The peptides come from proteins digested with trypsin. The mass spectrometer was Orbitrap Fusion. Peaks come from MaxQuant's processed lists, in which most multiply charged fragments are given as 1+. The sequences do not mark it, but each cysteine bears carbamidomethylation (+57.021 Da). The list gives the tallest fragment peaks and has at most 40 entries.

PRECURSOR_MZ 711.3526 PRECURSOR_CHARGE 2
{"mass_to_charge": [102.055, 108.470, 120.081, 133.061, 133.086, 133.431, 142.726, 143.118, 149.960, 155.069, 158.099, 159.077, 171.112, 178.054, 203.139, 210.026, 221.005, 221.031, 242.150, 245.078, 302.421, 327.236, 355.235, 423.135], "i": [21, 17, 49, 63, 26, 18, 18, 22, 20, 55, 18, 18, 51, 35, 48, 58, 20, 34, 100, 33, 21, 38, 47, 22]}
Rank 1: GLAILAECFDELA - strong, 90%
Molecular formula: C63H100N14O21S
Monoisotopic mass: 1420.6908 Da
Share of listed intensity explained: 42%
Precursor neutral mass: 1420.691 Da
Identified fragments: 242.150 -> b3, 171.112 -> b2, 120.081 -> immonium F, 203.139 -> y2, 355.235 -> b4, 143.118 -> a2, 423.135 -> CFD internal, 102.055 -> immonium E